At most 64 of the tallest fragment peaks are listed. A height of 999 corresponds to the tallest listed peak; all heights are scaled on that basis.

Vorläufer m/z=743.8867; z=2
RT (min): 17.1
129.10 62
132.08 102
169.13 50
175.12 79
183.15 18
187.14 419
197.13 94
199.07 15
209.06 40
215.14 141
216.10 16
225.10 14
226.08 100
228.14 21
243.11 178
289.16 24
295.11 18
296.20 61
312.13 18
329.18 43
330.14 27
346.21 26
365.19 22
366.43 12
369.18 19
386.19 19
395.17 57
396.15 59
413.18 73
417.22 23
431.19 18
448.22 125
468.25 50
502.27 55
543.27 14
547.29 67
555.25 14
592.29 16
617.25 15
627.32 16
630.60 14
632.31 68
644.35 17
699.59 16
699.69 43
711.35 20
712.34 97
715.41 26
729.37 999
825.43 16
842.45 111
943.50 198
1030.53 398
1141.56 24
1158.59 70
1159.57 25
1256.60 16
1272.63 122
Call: TINQSTLPSQQNR 99%
Theoretical neutral mass: 1485.7536 Da
Share of listed intensity explained: 72%
Cleavages seen: 10 of 12
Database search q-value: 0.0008
Protein: Transcriptional coactivator YAP1 (YAP1, P46937)
Residues: 428-440
Specificity: one end was not made by the enzyme
Order not fixed by the main ion series: T1-I2, S9-Q10
Peak assignments:
y(1)	175.12
a(2)	187.14
b(2)-18	197.13
b(2)	215.14
internal QS	216.10
internal IN	228.14
internal NQ	243.11
y(2)	289.16
internal NQS-18	312.13
b(3)	329.18
internal NQS	330.14
y(6)^2	365.19
y(3)	417.22
internal NQST	431.19
internal PSQQN	555.25
b(6)-18	627.32
y(5)	632.31
y(6)-18	711.35
y(6)-17	712.34
y(6)	729.37
y(7)-17	825.43
y(7)	842.45
y(8)	943.50
y(9)	1030.53
y(10)-17	1141.56
y(10)	1158.59
y(11)	1272.63

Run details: The sample is from Homo sapiens. Conditions of this sample: strain: HEK293T; material: cells; genotype: Flag-YAP with HA-TAK1 kinase-dead overexpression; extract: anti-Flag immunoprecipitate (YAP). The enzyme used for digestion was trypsin. These are HCD spectra acquired on LTQ Orbitrap Elite.